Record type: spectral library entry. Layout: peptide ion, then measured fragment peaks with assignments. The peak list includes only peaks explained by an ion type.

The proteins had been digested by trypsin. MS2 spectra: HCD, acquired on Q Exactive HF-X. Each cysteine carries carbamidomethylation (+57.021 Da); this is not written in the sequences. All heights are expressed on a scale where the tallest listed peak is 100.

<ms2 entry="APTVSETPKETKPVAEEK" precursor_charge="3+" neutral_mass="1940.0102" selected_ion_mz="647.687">
<m_z>129.104 130.088 141.104 147.115 169.100 171.115 173.131 181.099 183.115 199.111 201.125 226.158 252.138 258.148 270.148 276.160 336.685 341.224 351.206 369.217 387.192 476.247 591.651 624.007 628.354 641.683 642.015 672.367 678.881 743.400 777.904 786.921 827.453 836.457 877.975 878.469 886.981 935.502 1030.552 1255.687 1356.759</m_z>
<relInt>34 10 70 17 54 20 26 10 7 20 9 10 15 16 37 24 8 12 14 12 6 11 9 100 29 10 22 46 25 17 9 95 9 74 7 19 97 18 9 13 7</relInt>
<ann>"y1-H2O" "y1-NH3" "a2" "y1" "b2" "int. VA" "int. TV-CO" "int. PT-H2O" "int. TV-H2O" "int. PT" "int. TV" "int. PK" "b3-H2O" "y2-H2O" "b3" "y2" "y6^2" "a4" "b4-H2O" "b4" "y3-H2O" "y4" "y16^3" "y17^3" "y11^2" "parent-H2O^3" "parent-NH3^3" "y6" "y12^2" "y13^2" "y14-H2O^2" "y14^2" "y15-H2O^2" "y15^2" "y16-H2O^2" "y16-NH3^2" "y16^2" "y17^2" "y9" "y11" "y12"</ann>
</ms2>
Reliability: confident

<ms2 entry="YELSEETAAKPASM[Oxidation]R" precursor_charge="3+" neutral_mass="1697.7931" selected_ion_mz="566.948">
<m_z>102.057 136.078 158.095 175.122 265.122 293.118 373.178 474.758 577.283 603.803 615.319 647.318 671.862 703.861 705.381 768.384 776.421 783.458 847.459</m_z>
<relInt>7 100 16 17 58 38 7 6 28 6 11 25 19 42 10 9 7 47 6</relInt>
<ann>"immonium E" "immonium Y" "y1-NH3" "y1" "a2" "b2" "int. ETAA" "y9^2" "y5" "y11^2" "y12-CH4SO^2" "y12^2" "y13-CH4SO^2" "y13^2" "y6" "y14^2" "y7" "y8-CH4SO" "y8"</ann>
</ms2>
Reliability: confident